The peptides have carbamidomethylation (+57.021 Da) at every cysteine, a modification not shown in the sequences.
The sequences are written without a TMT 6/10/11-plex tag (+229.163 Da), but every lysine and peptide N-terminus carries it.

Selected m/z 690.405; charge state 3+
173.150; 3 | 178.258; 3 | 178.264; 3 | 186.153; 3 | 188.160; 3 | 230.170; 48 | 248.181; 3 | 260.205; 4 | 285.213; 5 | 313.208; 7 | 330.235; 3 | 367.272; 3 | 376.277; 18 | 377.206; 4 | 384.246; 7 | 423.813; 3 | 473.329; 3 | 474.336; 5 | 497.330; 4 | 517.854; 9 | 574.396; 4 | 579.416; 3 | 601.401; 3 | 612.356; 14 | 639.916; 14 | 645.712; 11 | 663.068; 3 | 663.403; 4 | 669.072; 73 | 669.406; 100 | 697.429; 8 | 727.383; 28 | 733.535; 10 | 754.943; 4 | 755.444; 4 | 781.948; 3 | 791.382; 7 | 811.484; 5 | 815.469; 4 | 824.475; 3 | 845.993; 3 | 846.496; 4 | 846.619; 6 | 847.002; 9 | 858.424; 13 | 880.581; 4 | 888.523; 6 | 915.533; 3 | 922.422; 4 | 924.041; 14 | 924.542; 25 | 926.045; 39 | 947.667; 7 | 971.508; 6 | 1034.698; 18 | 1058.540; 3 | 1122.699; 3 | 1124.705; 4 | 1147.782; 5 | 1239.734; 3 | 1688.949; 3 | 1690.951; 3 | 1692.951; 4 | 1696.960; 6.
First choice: M(ox)ALDDMISTLKK
Conf.: 99%
Mods: oxidation on M1; Formula: C82[13C]12H164N17[15N]3O26S2; Calculated mass: 2068.1881 Da; Share of listed intensity explained: 70%; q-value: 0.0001; Observed mass: 2068.193 Da
Fragment matches:
173.150; 3 "?" | 178.258; 3 "?" | 178.264; 3 "?" | 186.153; 3 "?" | 188.160; 3 "?" | 230.170; 48 "whole tag" | 248.181; 3 "?" | 260.205; 4 "?" | 285.213; 5 "?" | 313.208; 7 "?" | 330.235; 3 "?" | 367.272; 3 "y2 2+" | 376.277; 18 "y1" | 377.206; 4 "b1" | 384.246; 7 "b2-CH4SO" | 423.813; 3 "y3 2+" | 473.329; 3 "?" | 474.336; 5 "y4 2+" | 497.330; 4 "b3-CH4SO" | 517.854; 9 "y5 2+" | 574.396; 4 "y6 2+" | 579.416; 3 "?" | 601.401; 3 "?" | 612.356; 14 "b4-CH4SO" | 639.916; 14 "y7 2+" | 645.712; 11 "?" | 663.068; 3 "?" | 663.403; 4 "?" | 669.072; 73 "p-CH4SO 3+" | 669.406; 100 "p-CH4SO 3+ isotope" | 697.429; 8 "y8 2+" | 727.383; 28 "b5-CH4SO" | 733.535; 10 "y2" | 754.943; 4 "y9 2+" | 755.444; 4 "y9 2+ isotope" | 781.948; 3 "?" | 791.382; 7 "b5" | 811.484; 5 "y10 2+" | 815.469; 4 "?" | 824.475; 3 "?" | 845.993; 3 "?" | 846.496; 4 "?" | 846.619; 6 "y3" | 847.002; 9 "y11 2+" | 858.424; 13 "b6-CH4SO" | 880.581; 4 "?" | 888.523; 6 "?" | 915.533; 3 "?" | 922.422; 4 "b6" | 924.041; 14 "?" | 924.542; 25 "?" | 926.045; 39 "?" | 947.667; 7 "y4" | 971.508; 6 "b7-CH4SO" | 1034.698; 18 "y5" | 1058.540; 3 "b8-CH4SO" | 1122.699; 3 "?" | 1124.705; 4 "?" | 1147.782; 5 "y6" | 1239.734; 3 "?" | 1688.949; 3 "?" | 1690.951; 3 "?" | 1692.951; 4 "?" | 1696.960; 6 "?".

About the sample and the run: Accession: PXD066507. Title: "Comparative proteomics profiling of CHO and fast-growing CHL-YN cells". The sample material stems from Cricetulus griseus. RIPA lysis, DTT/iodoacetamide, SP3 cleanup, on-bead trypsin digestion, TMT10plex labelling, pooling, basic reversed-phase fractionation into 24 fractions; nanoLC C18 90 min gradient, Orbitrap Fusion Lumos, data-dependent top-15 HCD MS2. Sample details: tmt channels: CHO-K1-IgG cells, CHL-YN-IgG cells, lung tissue (triplicates); fraction: 24. The protease used was trypsin. Mass spectrometer: Orbitrap Fusion Lumos. Fragmentation method: HCD.